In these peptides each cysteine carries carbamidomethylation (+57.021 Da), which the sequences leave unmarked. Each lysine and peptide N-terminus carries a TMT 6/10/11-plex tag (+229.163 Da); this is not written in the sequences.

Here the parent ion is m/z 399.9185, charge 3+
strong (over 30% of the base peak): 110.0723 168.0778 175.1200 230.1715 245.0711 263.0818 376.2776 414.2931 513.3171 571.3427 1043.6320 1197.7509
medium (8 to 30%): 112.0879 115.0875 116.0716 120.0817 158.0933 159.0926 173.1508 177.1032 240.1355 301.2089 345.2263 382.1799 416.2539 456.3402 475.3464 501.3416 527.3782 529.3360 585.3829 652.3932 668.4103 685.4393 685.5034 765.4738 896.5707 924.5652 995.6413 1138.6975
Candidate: WLRPAAVR
Est. probability: 0.99
Next best: none
Modifications: only the fixed ones | Calculated monoisotopic mass: 1196.7345 Da | Error: -0.7 ppm | Matched intensity: 46% | Species: Cupriavidus necator | Precursor neutral mass: 1196.734 Da
Peak labels: immonium R-NH3 at 112.0879; y_1-NH3 at 158.0933; immonium W at 159.0926; y_1 at 175.1200; tag ion at 230.1715; internal PAA at 240.1355; y_3 at 345.2263; b_1 at 416.2539; a_2 at 501.3416; y_5 at 513.3171; b_2 at 529.3360; y_6-NH3 at 652.3932; b_3-NH3 at 668.4103; b_3 at 685.4393; a_6 at 896.5707; b_6 at 924.5652; prec at 1197.7509

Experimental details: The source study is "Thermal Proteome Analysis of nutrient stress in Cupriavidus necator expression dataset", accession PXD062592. Biological source: Cupriavidus necator H16. Digestion of the proteins employed trypsin. Mass spectrometer: Q Exactive. Where isotope peaks gave a fragment's charge, it was converted to its singly charged m/z.